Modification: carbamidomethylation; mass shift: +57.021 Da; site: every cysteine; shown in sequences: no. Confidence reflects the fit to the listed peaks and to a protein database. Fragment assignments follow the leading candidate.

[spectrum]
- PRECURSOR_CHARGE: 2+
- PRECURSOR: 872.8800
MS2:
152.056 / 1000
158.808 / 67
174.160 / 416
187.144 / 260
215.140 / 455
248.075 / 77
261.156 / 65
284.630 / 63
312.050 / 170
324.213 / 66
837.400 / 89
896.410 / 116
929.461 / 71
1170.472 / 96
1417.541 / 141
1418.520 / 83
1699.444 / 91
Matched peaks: 187.144 a2, 215.140 b2, 896.410 y8, 1170.472 y11, 1417.541 y13
Candidate peptides:
1. TLLSCCGGGN(+0.98)SDEFVK (confidence 75%)
Neutral mass: 1743.745 Da

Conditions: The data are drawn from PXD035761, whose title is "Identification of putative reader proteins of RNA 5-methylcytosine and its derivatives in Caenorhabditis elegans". Species of origin: Caenorhabditis elegans. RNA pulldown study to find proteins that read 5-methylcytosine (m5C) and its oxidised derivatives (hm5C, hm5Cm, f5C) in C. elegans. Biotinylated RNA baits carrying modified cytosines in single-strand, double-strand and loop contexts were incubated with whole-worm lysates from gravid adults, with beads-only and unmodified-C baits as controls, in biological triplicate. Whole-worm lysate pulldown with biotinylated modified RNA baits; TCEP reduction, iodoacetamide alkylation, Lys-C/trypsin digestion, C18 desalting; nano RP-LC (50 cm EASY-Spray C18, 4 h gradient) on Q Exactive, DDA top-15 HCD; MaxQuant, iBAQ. Sample details: material: whole worm lysate, RNA bait pulldown; time: gravid adult; medium: NGM plates with E. coli HB101. Proteins were subjected to digestion with trypsin. Mass spectrometer: Q Exactive. Where isotope peaks gave a fragment's charge, it was converted to its singly charged m/z.